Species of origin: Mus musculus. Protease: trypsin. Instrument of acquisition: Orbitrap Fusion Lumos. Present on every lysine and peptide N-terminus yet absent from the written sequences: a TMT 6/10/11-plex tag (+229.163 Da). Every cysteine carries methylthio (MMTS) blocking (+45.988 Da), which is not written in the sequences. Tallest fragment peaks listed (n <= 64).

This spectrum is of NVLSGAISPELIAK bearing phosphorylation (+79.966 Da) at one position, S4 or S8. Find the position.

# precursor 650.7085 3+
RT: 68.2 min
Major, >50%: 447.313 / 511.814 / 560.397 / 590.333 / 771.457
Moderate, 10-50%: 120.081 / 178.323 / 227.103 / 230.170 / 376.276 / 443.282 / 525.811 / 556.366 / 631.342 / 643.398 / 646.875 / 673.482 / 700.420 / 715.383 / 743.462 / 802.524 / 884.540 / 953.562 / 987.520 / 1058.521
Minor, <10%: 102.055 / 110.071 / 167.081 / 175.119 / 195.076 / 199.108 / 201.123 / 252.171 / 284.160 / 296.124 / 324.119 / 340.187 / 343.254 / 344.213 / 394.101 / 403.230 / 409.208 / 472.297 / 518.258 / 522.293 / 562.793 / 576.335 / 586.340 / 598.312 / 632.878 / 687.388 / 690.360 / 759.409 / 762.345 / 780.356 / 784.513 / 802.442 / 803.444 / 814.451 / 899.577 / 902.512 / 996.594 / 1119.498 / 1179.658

The modification sits at S8, so the peptide is NVLSGAIS(ph)PELIAK. Supporting ion data: y8²⁺ at 590.333, b5 at 700.420 and b6 at 771.457. Fit: S8, not S4.

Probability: 99%
Fragment ions:
| m/z | ion |
|---|---|
| 102.055 | Imm-E |
| 199.108 | int. PE-CO |
| 201.123 | int. LS |
| 227.103 | int. PE |
| 230.170 | whole tag |
| 340.187 | int. PEL |
| 344.213 | b1 |
| 376.276 | y1 |
| 394.101 | int. S(ph)PE |
| 443.282 | b2 |
| 447.313 | y2 |
| 556.366 | b3 |
| 560.397 | y3 |
| 590.333 | y8²⁺ |
| 643.398 | b4 |
| 673.482 | y4 |
| 700.420 | b5 |
| 743.462 | a6 |
| 771.457 | b6 |
| 784.513 | y5-H2O |
| 802.524 | y5 |
| 884.540 | b7 |
| 899.577 | y6 |
| 953.562 | b8-H3PO4 |
| 1179.658 | y8 |